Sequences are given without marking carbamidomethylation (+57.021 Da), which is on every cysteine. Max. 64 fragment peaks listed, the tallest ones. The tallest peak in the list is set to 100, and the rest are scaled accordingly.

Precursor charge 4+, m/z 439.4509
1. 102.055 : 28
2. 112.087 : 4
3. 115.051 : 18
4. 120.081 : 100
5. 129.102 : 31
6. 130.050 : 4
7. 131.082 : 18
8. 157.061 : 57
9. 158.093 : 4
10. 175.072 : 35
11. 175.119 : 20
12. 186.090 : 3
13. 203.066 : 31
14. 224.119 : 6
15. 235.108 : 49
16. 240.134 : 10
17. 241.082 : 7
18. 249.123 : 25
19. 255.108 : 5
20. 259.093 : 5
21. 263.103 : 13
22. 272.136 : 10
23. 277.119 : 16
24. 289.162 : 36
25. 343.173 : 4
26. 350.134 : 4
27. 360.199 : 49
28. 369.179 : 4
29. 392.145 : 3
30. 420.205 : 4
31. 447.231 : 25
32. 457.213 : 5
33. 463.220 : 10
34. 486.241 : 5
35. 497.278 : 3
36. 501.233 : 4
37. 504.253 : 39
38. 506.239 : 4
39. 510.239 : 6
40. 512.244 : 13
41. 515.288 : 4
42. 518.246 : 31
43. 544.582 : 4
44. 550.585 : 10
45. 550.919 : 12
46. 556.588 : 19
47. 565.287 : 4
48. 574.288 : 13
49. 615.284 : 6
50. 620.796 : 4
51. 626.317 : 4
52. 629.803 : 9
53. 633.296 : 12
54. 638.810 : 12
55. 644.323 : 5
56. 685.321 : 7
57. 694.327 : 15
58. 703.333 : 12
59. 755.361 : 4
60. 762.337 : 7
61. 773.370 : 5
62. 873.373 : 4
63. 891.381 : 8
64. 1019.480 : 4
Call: SDFEEKKEEEGSANR
Match confidence: 99%
Mods: none
Calculated monoisotopic mass: 1753.7755 Da
Cleavages seen: 14 of 14
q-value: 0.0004
Order not shown by the fragments: none
Matched peaks:
imm(E) 102.055
imm(R-NH3) 112.087
imm(F) 120.081
y1-NH3 158.093
a2 175.072
y1 175.119
b2 203.066
y4^2+ 224.119
internal DF-CO 235.108
internal EE-H2O 241.082
internal FE-CO 249.123
internal EE 259.093
internal DF 263.103
y2-NH3 272.136
internal FE 277.119
y2 289.162
y3-NH3 343.173
b3 350.134
y3 360.199
internal DFE 392.145
y4 447.231
y5-H2O 486.241
y9-H2O^2+ 501.233
y5 504.253
y9^2+ 510.239
y13^3+ 518.246
y14^3+ 556.588
y10-H2O^2+ 565.287
y10^2+ 574.288
y6-H2O 615.284
y11-H2O^2+ 629.803
y6 633.296
y11^2+ 638.810
y12-H2O^2+ 694.327
y12^2+ 703.333
y7 762.337
y8-H2O 873.373
y8 891.381
y9 1019.480

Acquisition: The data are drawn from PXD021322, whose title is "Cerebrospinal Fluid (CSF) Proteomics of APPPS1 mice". Species of origin: Mus musculus. 5 µL CSF denatured in urea/thiourea, reduced with DTT, alkylated with IAA, digested with LysC and trypsin, desalted on C18 StageTips; label-free 270 min nanoLC on 50 cm PepMap C18, Q Exactive top-10 DDA, two technical replicates. Sample details: material: cerebrospinal fluid; time: adult. Digestion of the proteins employed trypsin. Instrument used: Q Exactive. Fragmentation used: HCD.